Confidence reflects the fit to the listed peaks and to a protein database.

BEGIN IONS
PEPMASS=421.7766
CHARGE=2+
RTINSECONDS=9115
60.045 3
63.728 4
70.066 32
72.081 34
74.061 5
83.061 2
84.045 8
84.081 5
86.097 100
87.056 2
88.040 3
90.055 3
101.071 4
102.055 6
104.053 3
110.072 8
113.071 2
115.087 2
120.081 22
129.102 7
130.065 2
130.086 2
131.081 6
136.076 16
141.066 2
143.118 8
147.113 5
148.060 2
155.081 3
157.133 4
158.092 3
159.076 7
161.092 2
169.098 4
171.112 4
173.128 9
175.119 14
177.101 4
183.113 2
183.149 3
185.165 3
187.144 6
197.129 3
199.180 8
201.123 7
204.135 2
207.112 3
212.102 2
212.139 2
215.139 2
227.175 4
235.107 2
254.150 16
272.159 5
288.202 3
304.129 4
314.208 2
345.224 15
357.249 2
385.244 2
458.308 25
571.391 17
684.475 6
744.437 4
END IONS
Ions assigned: [(60.045, "immonium S"), (86.097, "immonium L/I"), (131.081, "a2"), (141.066, "b2-H2O"), (143.118, "LG-CO internal"), (158.092, "y1-NH3"), (159.076, "b2"), (171.112, "LG internal"), (173.128, "SL-CO internal"), (175.119, "y1"), (183.113, "SL-H2O internal"), (199.180, "LL-CO internal"), (201.123, "SL internal"), (227.175, "LL internal"), (254.150, "b3-H2O"), (272.159, "b3"), (288.202, "y2"), (314.208, "SLL internal"), (345.224, "y3"), (357.249, "a4"), (385.244, "b4"), (458.308, "y4"), (571.391, "y5"), (684.475, "y6")]
Peptide candidates:
1. ASLLLGLR, 0.99
Calculated mass: 841.5385 Da; Precursor mass error: +0.1 ppm; Share of listed intensity explained: 54%; Neutral mass: 841.539 Da; Order not shown by the fragments: A1-S2

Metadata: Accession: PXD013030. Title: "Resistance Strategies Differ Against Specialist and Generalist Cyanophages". The sample: organism: Synechococcus; treatment: cyanophage infection. Peptides were generated by digestion with trypsin. Recorded with HCD fragmentation (instrument: Q Exactive).